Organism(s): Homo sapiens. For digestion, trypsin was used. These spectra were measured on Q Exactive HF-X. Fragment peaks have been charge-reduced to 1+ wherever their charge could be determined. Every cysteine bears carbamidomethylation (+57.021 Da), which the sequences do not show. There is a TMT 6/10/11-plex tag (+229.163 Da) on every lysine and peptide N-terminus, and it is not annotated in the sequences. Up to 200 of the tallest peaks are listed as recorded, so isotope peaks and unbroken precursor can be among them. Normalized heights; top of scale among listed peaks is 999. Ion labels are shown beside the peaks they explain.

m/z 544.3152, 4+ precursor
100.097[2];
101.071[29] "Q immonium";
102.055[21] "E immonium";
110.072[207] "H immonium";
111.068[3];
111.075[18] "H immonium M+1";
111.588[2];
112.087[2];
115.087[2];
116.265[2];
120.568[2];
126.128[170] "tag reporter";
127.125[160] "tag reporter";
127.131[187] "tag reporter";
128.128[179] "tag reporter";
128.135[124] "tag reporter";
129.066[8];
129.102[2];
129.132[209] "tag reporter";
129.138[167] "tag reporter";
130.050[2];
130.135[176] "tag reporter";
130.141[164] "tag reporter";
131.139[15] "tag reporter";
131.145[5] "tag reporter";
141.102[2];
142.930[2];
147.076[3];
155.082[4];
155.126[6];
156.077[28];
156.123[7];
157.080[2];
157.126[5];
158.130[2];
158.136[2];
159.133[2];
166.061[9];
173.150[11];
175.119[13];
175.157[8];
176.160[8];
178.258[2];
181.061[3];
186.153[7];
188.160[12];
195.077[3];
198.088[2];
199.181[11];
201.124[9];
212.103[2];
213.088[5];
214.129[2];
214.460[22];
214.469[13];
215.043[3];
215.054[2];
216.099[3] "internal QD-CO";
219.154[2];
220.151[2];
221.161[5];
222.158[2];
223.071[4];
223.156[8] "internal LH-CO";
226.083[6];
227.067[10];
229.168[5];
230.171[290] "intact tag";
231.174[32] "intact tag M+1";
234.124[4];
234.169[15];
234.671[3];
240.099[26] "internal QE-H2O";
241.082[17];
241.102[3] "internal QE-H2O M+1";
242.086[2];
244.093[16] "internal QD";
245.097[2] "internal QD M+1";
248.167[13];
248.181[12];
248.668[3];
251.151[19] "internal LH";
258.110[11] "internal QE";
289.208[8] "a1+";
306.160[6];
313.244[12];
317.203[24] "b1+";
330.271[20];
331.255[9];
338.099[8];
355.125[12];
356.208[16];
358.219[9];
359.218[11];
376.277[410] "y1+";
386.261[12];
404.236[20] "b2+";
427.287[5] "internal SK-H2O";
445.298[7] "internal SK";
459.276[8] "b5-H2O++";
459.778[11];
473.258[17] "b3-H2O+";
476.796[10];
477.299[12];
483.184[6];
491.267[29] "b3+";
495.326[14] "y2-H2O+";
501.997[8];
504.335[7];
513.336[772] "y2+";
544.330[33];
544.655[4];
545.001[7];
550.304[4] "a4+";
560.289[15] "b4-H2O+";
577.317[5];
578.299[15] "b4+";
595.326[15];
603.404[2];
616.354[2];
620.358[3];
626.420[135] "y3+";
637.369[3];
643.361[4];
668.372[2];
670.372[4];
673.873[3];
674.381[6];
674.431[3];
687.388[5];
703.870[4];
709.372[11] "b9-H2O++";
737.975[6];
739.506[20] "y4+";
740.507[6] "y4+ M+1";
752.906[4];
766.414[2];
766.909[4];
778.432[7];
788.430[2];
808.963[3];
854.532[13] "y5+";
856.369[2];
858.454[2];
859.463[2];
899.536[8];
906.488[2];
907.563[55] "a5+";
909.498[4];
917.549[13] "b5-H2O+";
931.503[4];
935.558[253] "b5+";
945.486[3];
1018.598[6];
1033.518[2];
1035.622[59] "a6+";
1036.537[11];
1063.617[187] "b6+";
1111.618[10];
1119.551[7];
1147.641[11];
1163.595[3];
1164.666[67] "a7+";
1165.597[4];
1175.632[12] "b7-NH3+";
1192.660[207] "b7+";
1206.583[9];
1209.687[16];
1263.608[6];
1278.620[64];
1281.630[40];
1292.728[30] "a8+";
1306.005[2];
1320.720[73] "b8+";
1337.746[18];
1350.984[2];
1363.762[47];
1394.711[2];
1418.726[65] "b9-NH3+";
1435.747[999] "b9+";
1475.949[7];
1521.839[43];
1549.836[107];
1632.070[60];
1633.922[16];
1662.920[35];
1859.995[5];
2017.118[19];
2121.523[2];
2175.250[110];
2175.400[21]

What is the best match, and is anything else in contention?
- SSSSKQEQDLLHK [high, 99%]